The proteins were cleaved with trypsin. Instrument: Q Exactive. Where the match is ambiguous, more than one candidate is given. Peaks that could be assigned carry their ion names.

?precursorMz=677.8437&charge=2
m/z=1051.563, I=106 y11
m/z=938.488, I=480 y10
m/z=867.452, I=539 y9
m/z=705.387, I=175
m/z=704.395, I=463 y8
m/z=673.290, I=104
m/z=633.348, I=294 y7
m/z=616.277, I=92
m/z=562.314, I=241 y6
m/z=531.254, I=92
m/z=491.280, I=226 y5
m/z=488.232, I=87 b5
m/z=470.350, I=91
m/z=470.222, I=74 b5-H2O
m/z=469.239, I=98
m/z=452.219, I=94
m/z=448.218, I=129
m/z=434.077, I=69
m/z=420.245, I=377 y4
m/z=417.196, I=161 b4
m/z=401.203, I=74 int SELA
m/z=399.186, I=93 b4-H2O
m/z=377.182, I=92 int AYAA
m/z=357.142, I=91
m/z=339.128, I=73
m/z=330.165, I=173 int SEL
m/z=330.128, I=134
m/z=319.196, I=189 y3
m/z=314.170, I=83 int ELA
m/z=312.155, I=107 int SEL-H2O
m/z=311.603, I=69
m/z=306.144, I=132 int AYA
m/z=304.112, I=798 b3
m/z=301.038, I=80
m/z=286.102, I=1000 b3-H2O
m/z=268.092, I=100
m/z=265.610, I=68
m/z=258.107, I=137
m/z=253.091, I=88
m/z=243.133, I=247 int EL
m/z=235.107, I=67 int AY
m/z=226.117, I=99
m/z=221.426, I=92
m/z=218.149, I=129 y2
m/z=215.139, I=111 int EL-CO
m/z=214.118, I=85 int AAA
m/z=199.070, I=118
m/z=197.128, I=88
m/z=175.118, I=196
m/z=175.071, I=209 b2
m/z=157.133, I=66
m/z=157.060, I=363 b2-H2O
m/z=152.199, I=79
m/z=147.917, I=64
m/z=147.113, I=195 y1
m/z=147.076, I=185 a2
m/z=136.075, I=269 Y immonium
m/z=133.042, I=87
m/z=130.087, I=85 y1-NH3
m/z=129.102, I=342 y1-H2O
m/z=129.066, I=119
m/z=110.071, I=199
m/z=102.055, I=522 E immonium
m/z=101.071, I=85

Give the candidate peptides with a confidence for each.
SSELAYAAAATTAK
How sure: very high, 99%